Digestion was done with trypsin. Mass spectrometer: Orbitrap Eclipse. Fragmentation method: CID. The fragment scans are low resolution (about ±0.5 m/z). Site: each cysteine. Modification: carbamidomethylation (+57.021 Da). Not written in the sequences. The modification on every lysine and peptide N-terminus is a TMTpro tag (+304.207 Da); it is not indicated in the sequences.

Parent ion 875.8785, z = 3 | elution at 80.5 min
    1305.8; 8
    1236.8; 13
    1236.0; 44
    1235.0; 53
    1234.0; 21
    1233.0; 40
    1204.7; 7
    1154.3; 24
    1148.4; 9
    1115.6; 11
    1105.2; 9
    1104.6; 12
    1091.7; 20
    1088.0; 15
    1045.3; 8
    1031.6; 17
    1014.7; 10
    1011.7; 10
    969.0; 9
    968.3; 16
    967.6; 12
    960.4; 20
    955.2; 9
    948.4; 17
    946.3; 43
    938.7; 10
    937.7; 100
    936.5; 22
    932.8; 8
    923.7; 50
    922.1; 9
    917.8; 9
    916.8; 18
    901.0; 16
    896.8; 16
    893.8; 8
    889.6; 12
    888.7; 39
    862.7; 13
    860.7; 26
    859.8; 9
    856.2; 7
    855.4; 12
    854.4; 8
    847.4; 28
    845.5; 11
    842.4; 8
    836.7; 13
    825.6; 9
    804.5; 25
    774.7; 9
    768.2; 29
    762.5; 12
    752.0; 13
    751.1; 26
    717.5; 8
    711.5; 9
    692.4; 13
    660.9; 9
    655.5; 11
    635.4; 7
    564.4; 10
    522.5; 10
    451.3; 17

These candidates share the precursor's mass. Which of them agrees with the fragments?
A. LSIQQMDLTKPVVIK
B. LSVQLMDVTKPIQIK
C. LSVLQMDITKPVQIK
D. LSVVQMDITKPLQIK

Candidate C: LSVLQMDITKPVQIK. Totals of matched b and y ions: 9 for A, 13 for B, 20 for C and 10 for D.

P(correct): 0.99
Fragment annotation:
946.3 y11-H2O++
888.7 y5
768.2 y8++
860.7 b10-H2O++
1091.7 b7
451.3 y1
1031.6 b13++
692.4 y3
967.6 b12++
1104.6 y14++
889.6 y5 isotope
845.5 b5
564.4 y2
1011.7 y12++
955.2 y11++
825.6 y9++
711.5 y7++
717.5 b4
1305.8 b9
1204.7 b8